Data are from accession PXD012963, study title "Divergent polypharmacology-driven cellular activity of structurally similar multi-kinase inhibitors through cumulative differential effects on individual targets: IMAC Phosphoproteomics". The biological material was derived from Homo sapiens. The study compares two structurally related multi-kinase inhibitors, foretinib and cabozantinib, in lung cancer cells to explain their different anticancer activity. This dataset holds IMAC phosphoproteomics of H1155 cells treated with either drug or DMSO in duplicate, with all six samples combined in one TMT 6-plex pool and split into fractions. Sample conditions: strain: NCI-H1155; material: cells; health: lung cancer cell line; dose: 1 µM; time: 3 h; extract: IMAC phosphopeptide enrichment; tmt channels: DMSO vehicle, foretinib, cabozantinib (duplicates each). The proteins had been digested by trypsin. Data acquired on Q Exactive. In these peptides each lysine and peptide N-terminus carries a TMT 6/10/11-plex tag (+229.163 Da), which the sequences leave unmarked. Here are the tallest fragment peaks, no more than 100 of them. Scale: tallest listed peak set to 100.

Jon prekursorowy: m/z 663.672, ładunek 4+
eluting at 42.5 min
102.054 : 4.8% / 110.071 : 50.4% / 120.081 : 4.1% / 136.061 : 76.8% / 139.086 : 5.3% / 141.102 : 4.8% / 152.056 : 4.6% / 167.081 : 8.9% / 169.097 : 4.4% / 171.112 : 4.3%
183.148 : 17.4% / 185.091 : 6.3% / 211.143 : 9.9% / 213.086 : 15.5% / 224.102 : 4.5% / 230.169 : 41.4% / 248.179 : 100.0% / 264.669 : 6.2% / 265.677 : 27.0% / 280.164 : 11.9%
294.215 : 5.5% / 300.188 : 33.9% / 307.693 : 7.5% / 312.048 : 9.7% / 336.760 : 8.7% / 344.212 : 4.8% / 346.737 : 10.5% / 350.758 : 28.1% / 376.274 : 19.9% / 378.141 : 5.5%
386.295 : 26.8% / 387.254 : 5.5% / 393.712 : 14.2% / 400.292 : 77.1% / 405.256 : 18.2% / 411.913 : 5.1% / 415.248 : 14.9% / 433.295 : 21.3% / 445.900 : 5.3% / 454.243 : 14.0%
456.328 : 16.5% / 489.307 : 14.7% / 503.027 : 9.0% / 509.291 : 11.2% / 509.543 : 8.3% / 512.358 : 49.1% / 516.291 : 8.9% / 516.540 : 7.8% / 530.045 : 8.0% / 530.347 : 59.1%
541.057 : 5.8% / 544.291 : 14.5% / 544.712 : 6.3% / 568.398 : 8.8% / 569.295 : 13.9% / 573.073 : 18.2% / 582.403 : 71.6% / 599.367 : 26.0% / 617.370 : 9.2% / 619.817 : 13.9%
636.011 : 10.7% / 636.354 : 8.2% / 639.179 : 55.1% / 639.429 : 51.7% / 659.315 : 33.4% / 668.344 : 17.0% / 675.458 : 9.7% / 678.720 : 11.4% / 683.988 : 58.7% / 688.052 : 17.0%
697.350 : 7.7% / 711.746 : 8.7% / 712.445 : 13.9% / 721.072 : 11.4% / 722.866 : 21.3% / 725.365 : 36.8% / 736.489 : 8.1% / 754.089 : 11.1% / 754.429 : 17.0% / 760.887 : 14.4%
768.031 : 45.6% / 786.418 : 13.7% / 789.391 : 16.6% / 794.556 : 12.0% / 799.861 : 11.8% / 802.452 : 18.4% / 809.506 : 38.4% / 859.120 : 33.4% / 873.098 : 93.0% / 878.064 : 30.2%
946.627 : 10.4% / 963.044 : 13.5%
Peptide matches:
1. KLVPIKPAPLPLS(+79.97)PGK (prob. 99%)
Formula: C112[13C]16H220N23[15N]4O29P
Calculated monoisotopic mass: 2650.6726 Da
Bond coverage: 11 of 15
Protein match: Transcription factor Sp2 (SP2, Q02086)
Protein's organism: Homo sapiens
Precursor neutral mass: 2650.659 Da
Order not shown by the fragments: P4-K6, P7-A8, P11-L12
Labelled peaks: PA-28 internal (141.102), PA internal (169.097), PI-28 internal (183.148), PI internal (211.143), cleaved tag (230.169), y3^2 (265.677), b1^2 (294.215), y4-98^2 (300.188), b2^2 (350.758), y1 (376.274), PLS(+79.97) internal (378.141), b3^2 (400.292), y6-98^2 (405.256), y2 (433.295), y6^2 (454.243), b6^3 (456.328), b8^3 (512.358), y3 (530.347), b9^3 (544.712), PIK internal (568.398), b10^3 (582.403), y4-98 (599.367), p-98^4 (639.179), p-98^4 13C (639.429), b6^2 (683.988), y4 (697.350), y5-98 (712.445), PIKPA internal (736.489), b8^2 (768.031), y6-98 (809.506), b10^2 (873.098), y13-98^2 (878.064)